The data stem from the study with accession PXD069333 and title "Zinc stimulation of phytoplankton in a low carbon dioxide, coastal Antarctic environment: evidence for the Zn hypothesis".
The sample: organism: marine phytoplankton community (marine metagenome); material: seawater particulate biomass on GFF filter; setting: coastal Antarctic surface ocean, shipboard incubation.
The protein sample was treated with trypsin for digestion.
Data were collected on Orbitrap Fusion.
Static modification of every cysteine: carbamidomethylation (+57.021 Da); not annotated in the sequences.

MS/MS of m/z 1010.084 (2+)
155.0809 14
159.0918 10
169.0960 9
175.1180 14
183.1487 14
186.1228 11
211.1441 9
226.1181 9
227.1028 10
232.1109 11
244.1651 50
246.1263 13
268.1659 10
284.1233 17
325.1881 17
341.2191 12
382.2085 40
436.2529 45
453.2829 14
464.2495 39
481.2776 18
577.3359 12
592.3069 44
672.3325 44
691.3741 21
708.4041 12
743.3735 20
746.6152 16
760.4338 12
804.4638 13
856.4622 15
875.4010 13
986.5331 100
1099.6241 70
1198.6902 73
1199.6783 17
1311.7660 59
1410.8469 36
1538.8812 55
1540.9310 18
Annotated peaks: 155.0809: b2+, 169.0960: int(AP), 183.1487: int(PL-CO), 211.1441: int(PL), 227.1028: int(PE), 244.1651: y2+, 268.1659: b3+, 284.1233: int(PEG), 325.1881: int(PLN), 341.2191: int(GAVL), 382.2085: b4+, 453.2829: a5+, 464.2495: b5-NH3+, 481.2776: b5+, 592.3069: b7-NH3+, 672.3325: int(PEGFQL), 691.3741: b8-NH3+, 708.4041: b8+, 760.4338: y7+, 804.4638: b9-NH3+, 986.5331: y9+, 1099.6241: y10+, 1198.6902: y11+, 1311.7660: y12+, 1410.8469: y13+, 1538.8812: y15+
Proposed sequence: GPLNVGAVLVLPEGFQLAPK (99%)
Molecular formula: C95H155N23O25
Explained intensity: 78%
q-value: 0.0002
Precursor neutral mass: 2018.153 Da
Residues the ladder does not order: G1-P2, G6-A7, P12-E13, G14-A18, P19-K20